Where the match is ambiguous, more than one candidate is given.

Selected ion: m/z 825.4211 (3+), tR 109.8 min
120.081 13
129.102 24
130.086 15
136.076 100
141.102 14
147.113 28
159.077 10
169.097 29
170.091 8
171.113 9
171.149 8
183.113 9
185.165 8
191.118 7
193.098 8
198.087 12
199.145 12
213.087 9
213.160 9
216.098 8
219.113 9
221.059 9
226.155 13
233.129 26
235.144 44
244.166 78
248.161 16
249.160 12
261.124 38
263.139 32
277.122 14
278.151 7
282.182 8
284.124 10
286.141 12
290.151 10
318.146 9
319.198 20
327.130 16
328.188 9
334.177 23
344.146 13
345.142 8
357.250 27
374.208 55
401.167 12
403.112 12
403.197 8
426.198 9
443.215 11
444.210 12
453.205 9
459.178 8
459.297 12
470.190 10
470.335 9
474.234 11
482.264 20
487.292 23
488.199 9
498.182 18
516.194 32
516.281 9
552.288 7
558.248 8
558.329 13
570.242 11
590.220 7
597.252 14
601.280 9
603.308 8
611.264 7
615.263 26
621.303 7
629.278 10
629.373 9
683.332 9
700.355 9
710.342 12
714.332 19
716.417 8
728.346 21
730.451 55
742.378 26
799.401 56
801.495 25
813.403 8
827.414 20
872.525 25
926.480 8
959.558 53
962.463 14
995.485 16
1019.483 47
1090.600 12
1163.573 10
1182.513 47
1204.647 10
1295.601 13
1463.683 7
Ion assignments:
mz,ion
147.113,y1 +K
244.166,y2 +P
357.250,y3 +L
470.335,y4 +L
730.451,y6 +PY
801.495,y7 +A
872.525,y8 +A
959.558,y9 +S
1090.600,y10 +M
1204.647,y11 +N
171.113,b2 +IG
286.141,b3 +D
401.167,b4 +D
516.194,b5 +D
629.278,b6 +I
728.346,b7 +V
827.414,b8 +V
926.480,b9 +V
129.102,y1-H2O
130.086,y1-NH3
226.155,y2-H2O
498.182,b5-H2O
611.264,b6-H2O
710.342,b7-H2O
488.199,a5
601.280,a6
700.355,a7
198.087,internal GGT-H2O
216.098,internal GGT
327.130,internal TEN-H2O
328.188,internal DIV
344.146,internal DDI
345.142,internal TEN
374.208,internal PYL
403.112,internal GDDD
403.197,internal AAPY
443.215,internal DDIV
487.292,internal PYLL
136.076,imm(Y)
Putative peptide: IGDDDIVVVGGTENMSAAPYLLPK (0.99)
Modified residues: none
Error: +0.2 ppm
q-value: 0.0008
Measured neutral mass: 2473.241 Da

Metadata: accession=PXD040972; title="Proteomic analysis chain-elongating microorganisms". Digest: trypsin. Precursors were fragmented using HCD; instrument: Q Exactive.